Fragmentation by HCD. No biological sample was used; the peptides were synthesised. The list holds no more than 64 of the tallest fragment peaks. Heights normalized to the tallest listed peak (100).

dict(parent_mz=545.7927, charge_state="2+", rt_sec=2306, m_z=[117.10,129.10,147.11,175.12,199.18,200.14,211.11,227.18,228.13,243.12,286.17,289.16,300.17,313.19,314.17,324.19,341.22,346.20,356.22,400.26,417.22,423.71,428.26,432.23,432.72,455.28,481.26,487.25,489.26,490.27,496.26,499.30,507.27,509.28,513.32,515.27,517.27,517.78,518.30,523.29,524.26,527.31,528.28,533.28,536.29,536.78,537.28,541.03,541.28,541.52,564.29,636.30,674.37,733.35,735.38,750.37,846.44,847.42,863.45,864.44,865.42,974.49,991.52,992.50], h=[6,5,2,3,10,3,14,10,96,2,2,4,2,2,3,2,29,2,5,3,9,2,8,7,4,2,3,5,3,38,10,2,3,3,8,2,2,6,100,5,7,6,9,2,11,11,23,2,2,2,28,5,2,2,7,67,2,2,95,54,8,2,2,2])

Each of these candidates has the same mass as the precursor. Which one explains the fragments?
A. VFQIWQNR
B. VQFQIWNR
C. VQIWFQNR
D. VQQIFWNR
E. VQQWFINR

C; VQIWFQNR. In terms of matched b and y ions, the counts are 6 for A, 7 for B, 12 for C, 7 for D and 7 for E.

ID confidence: 0.99
What each peak is:
228.13  b2
863.45  y6
750.37  y5
341.22  b3
564.29  y4
537.28  parent-17(2+)
211.11  b2-17
496.26  y7(2+)
417.22  y3
432.23  y6(2+)
289.16  y2
200.14  a2
175.12  y1
974.49  y7-17
300.17  internal-IW
324.19  b3-17
674.37  b5
991.52  y7